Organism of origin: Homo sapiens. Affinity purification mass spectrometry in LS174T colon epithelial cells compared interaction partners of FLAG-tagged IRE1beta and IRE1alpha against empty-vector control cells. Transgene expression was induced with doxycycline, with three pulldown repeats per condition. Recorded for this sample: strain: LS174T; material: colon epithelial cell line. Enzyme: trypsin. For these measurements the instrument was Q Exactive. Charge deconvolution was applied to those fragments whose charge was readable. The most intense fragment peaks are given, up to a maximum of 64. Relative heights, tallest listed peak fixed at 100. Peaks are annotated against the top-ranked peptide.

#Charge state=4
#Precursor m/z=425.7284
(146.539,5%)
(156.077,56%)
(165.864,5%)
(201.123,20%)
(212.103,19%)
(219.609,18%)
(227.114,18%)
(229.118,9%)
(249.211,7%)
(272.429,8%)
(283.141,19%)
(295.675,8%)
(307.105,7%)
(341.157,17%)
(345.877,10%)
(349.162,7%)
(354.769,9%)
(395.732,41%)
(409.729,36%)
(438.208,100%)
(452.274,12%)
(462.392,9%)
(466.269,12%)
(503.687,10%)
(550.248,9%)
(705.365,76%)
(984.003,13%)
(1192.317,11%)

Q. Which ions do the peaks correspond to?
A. 156.077 y1, 227.114 y2, 341.157 y3, 438.208 y4, 219.609 y4²⁺, 229.118 b2, 705.365 b6, 409.729 b7²⁺, 466.269 b8²⁺, 201.123 a2, 212.103 PN internal, 283.141 PNA internal, 349.162 PHN internal

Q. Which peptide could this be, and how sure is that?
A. DLKPHNILISMPNAH
Assignment confidence: 99%

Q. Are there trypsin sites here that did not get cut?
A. No site was missed.

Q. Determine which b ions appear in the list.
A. b2, b6, b7 and b8.

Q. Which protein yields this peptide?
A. Serine/threonine-protein kinase/endoribonuclease IRE1 (ERN1, O75460), residues 688 to 702.

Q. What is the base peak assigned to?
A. Assignment for m/z 438.208: y4, i.e. the last 4 residues (PNAH), charge 1+.